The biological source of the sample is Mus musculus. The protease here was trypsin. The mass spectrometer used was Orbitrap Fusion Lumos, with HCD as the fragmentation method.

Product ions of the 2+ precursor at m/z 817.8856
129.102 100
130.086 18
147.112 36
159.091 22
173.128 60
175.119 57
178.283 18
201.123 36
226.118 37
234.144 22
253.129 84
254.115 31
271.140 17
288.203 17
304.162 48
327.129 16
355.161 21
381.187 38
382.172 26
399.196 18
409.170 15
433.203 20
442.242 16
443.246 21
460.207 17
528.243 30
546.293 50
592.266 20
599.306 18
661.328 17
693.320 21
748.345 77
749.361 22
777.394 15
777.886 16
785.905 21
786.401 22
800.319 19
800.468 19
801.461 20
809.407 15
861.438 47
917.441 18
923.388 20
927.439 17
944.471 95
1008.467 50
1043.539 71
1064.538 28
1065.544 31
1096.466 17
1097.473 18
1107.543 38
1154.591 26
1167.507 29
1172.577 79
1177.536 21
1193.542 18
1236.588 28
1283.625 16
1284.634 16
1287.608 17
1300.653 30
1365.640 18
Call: [+27.9949]-NKQEVM[+15.9949]ISDLEER
Estimated probability: 85%
Backbone bonds with an ion: 11 of 12; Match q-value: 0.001; Protein's organism: Mus musculus
Assignments:
mz,ion
175.119,y1
304.162,y2
433.203,y3
546.293,y4
661.328,y5
748.345,y6
861.438,y7
1008.467,y8
1107.543,y9
1236.588,y10
271.140,b2
399.196,b3
528.243,b4
944.471,y8-CH4SO
1043.539,y9-CH4SO
1172.577,y10-CH4SO
253.129,b2-H2O
254.115,b2-NH3
381.187,b3-H2O
382.172,b3-NH3